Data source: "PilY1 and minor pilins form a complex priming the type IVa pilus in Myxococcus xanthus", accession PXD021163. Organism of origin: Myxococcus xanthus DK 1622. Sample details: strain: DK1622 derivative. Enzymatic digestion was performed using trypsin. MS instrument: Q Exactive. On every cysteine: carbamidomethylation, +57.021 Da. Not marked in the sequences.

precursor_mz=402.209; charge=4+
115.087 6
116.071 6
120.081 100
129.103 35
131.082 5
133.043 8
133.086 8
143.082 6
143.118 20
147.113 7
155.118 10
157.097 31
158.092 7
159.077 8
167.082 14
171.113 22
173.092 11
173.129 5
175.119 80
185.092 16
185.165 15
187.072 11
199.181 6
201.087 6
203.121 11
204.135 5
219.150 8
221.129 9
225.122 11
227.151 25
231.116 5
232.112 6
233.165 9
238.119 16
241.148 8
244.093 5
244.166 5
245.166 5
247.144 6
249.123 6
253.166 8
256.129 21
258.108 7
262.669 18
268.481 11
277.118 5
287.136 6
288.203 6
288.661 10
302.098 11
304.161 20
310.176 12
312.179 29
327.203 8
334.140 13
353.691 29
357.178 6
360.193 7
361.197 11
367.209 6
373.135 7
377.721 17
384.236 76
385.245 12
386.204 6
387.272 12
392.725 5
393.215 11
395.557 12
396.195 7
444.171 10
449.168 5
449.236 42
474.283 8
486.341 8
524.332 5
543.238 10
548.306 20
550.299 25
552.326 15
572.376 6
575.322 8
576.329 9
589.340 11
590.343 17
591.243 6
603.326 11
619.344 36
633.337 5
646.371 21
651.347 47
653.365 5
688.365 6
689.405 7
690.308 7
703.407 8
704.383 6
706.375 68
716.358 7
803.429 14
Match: VAADGEFIPSAVHHR (0.99)
Mods: none; Elemental formula: C71H108N22O21; Calculated monoisotopic mass: 1604.8059 Da; Cleavages seen: 11 of 14; Protein match: Adenylate cyclase (MXAN_3956, Q1D5D7); Protein's organism: Myxococcus xanthus
Assignments: 175.119 [y1+], 312.179 [y2+], 449.236 [y3+], 225.122 [y3++], 548.306 [y4+], 619.344 [y5+], 310.176 [y5++], 706.375 [y6+], 353.691 [y6++], 803.429 [y7+], 268.481 [y7+++], 171.113 [b2+], 357.178 [b4+], 543.238 [b6+], 690.308 [b7+], 716.358 [b14++], 158.092 [y1-NH3+], 688.365 [y6-H2O+], 393.215 [y7-H2O++], 143.118 [a2+], 238.119 [int PSA-H2O], 244.093 [int ADG], 256.129 [int PSA], 258.108 [int AAD], 302.098 [int DGE], 334.140 [int GEF], 373.135 [int ADGE], 449.168 [int DGEF], 120.081 [immonium F]